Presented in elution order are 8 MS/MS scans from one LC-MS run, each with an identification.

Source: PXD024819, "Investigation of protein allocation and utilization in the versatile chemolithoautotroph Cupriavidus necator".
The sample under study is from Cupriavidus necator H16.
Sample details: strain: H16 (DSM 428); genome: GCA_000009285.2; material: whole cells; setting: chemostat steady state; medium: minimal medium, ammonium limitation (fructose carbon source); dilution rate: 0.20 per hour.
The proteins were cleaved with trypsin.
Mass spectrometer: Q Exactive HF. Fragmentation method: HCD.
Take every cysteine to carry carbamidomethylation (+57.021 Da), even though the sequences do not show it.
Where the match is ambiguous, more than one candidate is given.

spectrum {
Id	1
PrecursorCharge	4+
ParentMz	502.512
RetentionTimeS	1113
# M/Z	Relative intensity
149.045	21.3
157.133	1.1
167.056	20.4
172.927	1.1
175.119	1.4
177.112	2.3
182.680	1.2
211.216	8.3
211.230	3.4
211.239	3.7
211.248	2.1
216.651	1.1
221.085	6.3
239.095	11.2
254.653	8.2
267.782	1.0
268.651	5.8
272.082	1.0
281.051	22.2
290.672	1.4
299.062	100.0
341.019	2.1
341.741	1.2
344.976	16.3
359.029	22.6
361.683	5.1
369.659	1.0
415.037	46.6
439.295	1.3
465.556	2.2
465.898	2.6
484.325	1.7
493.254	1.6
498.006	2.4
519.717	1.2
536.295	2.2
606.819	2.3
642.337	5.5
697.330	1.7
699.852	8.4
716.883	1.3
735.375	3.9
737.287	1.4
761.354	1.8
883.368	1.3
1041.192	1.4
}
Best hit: LREHADAAEREDQPLVR selected as M+2 (very likely, 90%)
Peak assignments:
699.852 → y(12)^2
268.651 → b(4)^2
642.337 → y(11)^2
361.683 → b(6)^2
735.375 → y(13)^2
606.819 → y(10)^2
536.295 → b(4)
761.354 → b(13)^2
484.325 → y(4)
697.330 → b(12)^2
175.119 → y(1)

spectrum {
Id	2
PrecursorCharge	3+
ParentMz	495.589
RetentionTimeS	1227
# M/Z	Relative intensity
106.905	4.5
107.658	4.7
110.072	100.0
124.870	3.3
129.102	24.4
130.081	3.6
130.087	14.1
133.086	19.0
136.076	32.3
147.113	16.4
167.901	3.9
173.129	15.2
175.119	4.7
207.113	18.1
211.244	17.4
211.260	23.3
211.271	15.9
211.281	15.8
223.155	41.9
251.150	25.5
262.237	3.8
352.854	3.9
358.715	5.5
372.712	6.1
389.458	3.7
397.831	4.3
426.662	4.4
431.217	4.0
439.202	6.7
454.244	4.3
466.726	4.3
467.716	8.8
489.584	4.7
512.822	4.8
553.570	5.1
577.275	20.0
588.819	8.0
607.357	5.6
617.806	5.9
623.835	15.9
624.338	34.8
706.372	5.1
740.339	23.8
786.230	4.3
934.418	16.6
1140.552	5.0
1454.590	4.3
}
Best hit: HITVVGHYGCGGVK selected as M+1 (very likely, 90%)
Peak assignments:
110.072 → immonium H
223.155 → a(2)
136.076 → immonium Y
251.150 → b(2)
129.102 → y(1)-H2O
740.339 → y(7)
577.275 → y(6)
934.418 → y(9)
147.113 → y(1)
130.087 → y(1)-NH3
467.716 → y(9)^2
439.202 → y(8)^2
372.712 → b(7)^2
607.357 → b(6)
489.584 → prec-NH3^3
454.244 → b(8)^2

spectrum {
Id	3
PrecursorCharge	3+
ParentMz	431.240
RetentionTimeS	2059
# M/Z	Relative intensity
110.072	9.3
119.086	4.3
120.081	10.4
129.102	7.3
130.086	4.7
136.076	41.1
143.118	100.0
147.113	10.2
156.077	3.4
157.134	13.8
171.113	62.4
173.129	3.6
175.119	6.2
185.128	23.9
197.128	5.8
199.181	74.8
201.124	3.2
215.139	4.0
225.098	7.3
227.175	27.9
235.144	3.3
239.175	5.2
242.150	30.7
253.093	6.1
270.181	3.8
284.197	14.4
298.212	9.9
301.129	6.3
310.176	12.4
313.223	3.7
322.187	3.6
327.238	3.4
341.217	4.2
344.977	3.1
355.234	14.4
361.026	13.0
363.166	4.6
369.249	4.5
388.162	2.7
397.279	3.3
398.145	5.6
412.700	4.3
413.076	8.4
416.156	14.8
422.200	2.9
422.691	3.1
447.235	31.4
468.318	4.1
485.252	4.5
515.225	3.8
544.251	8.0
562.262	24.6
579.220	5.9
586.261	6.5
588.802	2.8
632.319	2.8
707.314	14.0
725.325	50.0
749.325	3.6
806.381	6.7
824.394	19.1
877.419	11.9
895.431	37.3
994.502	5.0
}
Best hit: ILAVAVYN[Deamidated]HYK (near certain, 99%)
Peak assignments:
143.118 → internal-AV-CO
199.181 → a(2)
171.113 → internal-AV
725.325 → y(5)
136.076 → immonium Y
895.431 → y(7)
447.235 → y(3)
242.150 → internal-AVA
227.175 → b(2)
562.262 → y(4)
185.128 → internal-LA
824.394 → y(6)
416.156 → internal-YN[Deamidated]H
284.197 → internal-LAV
355.234 → internal-LAVA
157.134 → internal-LA-CO
310.176 → y(2)
147.113 → y(1)
298.212 → b(3)
110.072 → immonium H
544.251 → y(4)-H2O
129.102 → y(1)-H2O
225.098 → internal-N[Deamidated]H-CO
301.129 → internal-HY
253.093 → internal-N[Deamidated]H
579.220 → internal-YN[Deamidated]HY
994.502 → y(8)
130.086 → y(1)-NH3
363.166 → y(5)^2
412.700 → y(6)^2
341.217 → internal-AVAV
468.318 → b(5)
270.181 → internal-VAV
515.225 → internal-VYN[Deamidated]H
397.279 → b(4)

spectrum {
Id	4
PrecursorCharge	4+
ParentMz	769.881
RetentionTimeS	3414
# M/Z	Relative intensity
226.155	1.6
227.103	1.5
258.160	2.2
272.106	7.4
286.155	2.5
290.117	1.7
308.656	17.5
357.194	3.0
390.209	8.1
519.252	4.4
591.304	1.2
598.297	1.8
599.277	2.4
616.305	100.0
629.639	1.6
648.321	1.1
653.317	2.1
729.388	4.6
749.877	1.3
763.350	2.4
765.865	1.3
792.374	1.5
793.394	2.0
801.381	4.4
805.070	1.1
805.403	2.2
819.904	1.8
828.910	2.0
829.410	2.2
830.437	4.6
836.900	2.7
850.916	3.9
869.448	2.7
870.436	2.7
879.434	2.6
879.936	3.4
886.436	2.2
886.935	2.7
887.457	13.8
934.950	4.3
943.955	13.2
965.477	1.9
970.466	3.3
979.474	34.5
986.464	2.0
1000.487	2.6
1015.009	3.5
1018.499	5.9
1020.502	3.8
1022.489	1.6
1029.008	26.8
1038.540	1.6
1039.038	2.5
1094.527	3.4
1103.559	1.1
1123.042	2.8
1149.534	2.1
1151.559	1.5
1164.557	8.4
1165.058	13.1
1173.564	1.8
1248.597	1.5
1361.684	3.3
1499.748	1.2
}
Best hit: WVAPHGN[Deamidated]GTIDVIHSATEAVMGTIPEGSAR selected as M+2 (very likely, 90%)
Peak assignments:
616.305 → y(6)
979.474 → b(19)^2
1029.008 → b(20)^2
308.656 → y(6)^2
887.457 → y(9)
943.955 → b(18)^2
1165.058 → b(23)-NH3^2
1164.557 → b(23)-H2O^2
390.209 → y(4)
272.106 → internal-MGT-H2O
1018.499 → y(10)
729.388 → y(7)
830.437 → y(8)
519.252 → y(5)
934.950 → b(18)-H2O^2
1020.502 → b(20)-NH3^2
879.936 → b(17)^2+i
1094.527 → b(21)^2
1361.684 → b(13)
970.466 → b(19)-H2O^2
357.194 → b(3)
1123.042 → b(22)^2
869.448 → y(9)-H2O
870.436 → y(9)-NH3
879.434 → b(17)^2
1000.487 → y(10)-H2O
286.155 → b(2)
763.350 → b(7)
599.277 → y(6)-NH3
258.160 → a(2)
829.410 → b(16)^2+i
653.317 → b(19)^3
1149.534 → b(11)
793.394 → b(15)^2
828.910 → b(16)^2
598.297 → y(6)-H2O
1173.564 → b(23)^2
819.904 → b(16)-H2O^2
290.117 → internal-MGT
629.639 → b(18)^3
227.103 → internal-PE
1248.597 → b(12)
749.877 → b(14)^2
591.304 → b(5)
648.321 → b(6)

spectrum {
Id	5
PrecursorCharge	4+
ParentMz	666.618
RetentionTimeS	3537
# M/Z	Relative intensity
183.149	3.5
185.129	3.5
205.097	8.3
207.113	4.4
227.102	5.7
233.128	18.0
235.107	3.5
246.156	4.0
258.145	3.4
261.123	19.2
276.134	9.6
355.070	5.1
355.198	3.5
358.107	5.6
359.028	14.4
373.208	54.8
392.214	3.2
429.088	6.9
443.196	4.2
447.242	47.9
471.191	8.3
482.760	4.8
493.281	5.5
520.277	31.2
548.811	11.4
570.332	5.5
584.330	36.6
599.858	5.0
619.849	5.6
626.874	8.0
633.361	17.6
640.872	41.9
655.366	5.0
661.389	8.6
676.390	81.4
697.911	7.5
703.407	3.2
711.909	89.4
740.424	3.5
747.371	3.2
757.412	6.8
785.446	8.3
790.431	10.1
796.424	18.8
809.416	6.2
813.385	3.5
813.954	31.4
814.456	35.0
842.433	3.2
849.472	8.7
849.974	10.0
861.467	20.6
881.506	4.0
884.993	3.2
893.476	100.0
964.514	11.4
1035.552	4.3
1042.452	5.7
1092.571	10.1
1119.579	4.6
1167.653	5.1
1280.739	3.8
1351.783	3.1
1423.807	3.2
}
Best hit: KLILSGFHEAALAAFGAAPYIFPEK selected as M+2 (near certain, 99%)
Peak assignments:
893.476 → y(7)
711.909 → b(14)^2
676.390 → b(13)^2
373.208 → y(3)
447.242 → y(7)^2
640.872 → b(12)^2
584.330 → b(11)^2
814.456 → b(16)^2+i
813.954 → b(16)^2
520.277 → y(4)
261.123 → internal-PY
796.424 → y(6)
233.128 → internal-PY-CO
633.361 → y(5)
964.514 → y(8)
548.811 → b(10)^2
1092.571 → y(10)
849.974 → b(17)^2+i
276.134 → internal-AFG
849.472 → b(17)^2
205.097 → internal-GF
785.446 → b(15)^2
227.102 → internal-PE
1167.653 → b(11)
482.760 → y(8)^2
1035.552 → y(9)
1280.739 → b(12)
185.129 → internal-AL
355.198 → y(3)-H2O
258.145 → y(2)-H2O
747.371 → internal-PYIFPE
884.993 → b(18)^2
1351.783 → b(13)

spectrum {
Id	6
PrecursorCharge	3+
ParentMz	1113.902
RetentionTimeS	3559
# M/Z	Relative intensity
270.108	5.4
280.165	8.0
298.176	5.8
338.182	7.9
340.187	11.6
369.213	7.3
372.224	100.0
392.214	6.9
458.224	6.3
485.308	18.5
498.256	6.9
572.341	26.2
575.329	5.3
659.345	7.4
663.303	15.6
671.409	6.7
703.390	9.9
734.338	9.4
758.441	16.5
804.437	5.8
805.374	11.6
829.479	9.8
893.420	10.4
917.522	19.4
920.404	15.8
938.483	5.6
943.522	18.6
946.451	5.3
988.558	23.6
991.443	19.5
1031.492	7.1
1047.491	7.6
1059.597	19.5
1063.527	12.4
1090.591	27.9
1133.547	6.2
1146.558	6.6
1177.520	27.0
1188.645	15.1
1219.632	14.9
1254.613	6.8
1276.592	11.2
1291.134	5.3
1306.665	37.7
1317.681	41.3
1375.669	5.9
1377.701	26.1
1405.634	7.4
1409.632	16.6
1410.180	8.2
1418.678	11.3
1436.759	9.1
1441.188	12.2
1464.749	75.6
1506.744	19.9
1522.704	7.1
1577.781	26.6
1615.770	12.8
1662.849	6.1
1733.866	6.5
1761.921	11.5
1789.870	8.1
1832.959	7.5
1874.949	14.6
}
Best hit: SRFALQTLAAEEFPTVAEASEFNASVSLPQK selected as M+1 (near certain, 99%)
Peak assignments:
372.224 → y(3)
1464.749 → b(13)
1317.681 → b(12)
1306.665 → y(12)
1090.591 → y(10)
1577.781 → y(15)
572.341 → y(5)
1377.701 → y(13)
988.558 → b(9)
1506.744 → y(14)
1059.597 → b(10)
917.522 → b(8)
943.522 → y(9)
485.308 → y(4)
758.441 → y(7)
1188.645 → b(11)
1219.632 → y(11)
1874.949 → y(18)
1761.921 → b(16)
703.390 → b(6)
829.479 → y(8)
1436.759 → a(13)
280.165 → internal-PTV-H2O
1832.959 → b(17)
659.345 → b(12)^2
369.213 → internal-PTVA
498.256 → internal-PTVAE
671.409 → y(6)
1662.849 → b(15)
1375.669 → b(26)-NH3^2
298.176 → internal-PTV
804.437 → b(7)
575.329 → b(5)
1291.134 → b(24)^2

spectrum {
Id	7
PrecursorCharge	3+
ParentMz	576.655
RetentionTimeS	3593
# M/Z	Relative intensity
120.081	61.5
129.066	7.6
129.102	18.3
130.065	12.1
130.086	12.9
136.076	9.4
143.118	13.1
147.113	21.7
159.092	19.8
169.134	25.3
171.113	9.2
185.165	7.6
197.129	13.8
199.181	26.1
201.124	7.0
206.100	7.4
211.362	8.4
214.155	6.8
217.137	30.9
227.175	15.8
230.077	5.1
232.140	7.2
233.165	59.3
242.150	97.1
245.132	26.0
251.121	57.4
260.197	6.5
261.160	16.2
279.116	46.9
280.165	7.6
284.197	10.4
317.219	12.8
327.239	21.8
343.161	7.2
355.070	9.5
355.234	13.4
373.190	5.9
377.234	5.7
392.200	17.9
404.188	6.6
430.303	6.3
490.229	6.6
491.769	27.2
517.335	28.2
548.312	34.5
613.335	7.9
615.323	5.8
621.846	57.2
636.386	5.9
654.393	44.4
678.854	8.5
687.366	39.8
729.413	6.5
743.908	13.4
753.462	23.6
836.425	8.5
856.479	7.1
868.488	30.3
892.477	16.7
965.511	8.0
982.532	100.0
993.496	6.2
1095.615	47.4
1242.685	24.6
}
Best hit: AGLLMFINDVHSLGLK (near certain, 99%)
Peak assignments:
982.532 → y(9)
242.150 → b(3)
120.081 → immonium F
233.165 → internal-FI-CO
251.121 → internal-MF-CO
621.846 → y(11)^2
1095.615 → y(10)
279.116 → internal-MF
654.393 → y(6)
687.366 → y(12)^2
548.312 → y(10)^2
217.137 → internal-LM-CO
868.488 → y(8)
517.335 → y(5)
491.769 → y(9)^2
199.181 → internal-LL-CO
245.132 → internal-LM
1242.685 → y(11)
753.462 → y(7)
327.239 → a(4)
147.113 → y(1)
129.102 → y(1)-H2O
392.200 → internal-LMF
261.160 → internal-FI
227.175 → internal-LL
743.908 → y(13)^2
355.234 → b(4)
143.118 → internal-GL-CO
130.086 → y(1)-NH3
317.219 → y(3)
284.197 → internal-GLL
171.113 → internal-GL
678.854 → y(12)-NH3^2
965.511 → y(9)-NH3
613.335 → y(11)-NH3^2
129.066 → b(2)
343.161 → internal-IND
201.124 → internal-SL
214.155 → a(3)
490.229 → internal-FIND
260.197 → y(2)
430.303 → y(4)
636.386 → y(6)-H2O
377.234 → y(7)^2
230.077 → internal-ND

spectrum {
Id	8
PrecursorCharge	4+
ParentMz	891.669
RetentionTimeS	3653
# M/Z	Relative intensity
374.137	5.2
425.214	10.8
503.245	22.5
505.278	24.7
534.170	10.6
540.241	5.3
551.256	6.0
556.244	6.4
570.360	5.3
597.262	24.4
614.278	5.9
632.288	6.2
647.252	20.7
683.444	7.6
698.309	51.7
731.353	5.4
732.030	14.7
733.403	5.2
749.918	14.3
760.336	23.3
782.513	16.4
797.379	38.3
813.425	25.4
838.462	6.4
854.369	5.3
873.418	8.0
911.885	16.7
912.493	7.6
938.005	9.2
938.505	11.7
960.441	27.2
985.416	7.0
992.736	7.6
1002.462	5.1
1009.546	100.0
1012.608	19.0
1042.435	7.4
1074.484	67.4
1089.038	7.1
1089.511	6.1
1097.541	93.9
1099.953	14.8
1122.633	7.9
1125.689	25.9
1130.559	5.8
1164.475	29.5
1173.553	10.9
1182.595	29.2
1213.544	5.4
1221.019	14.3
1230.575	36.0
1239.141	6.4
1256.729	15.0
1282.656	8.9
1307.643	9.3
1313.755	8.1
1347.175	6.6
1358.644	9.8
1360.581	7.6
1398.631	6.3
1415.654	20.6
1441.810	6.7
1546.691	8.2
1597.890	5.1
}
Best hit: DAGHGIGPCMLHNPSYDFNDELLPVGSTFFVR selected as M+1 (very likely, 90%)
Peak assignments:
1009.546 → y(9)
1164.475 → b(21)^2
813.425 → y(7)
505.278 → y(9)^2
911.885 → b(17)^2
1099.953 → b(20)^2
1221.019 → b(22)^2
1122.633 → y(10)
912.493 → y(8)
1360.581 → b(13)
1042.435 → b(19)^2
985.416 → b(18)^2
551.256 → b(6)
854.369 → b(16)^2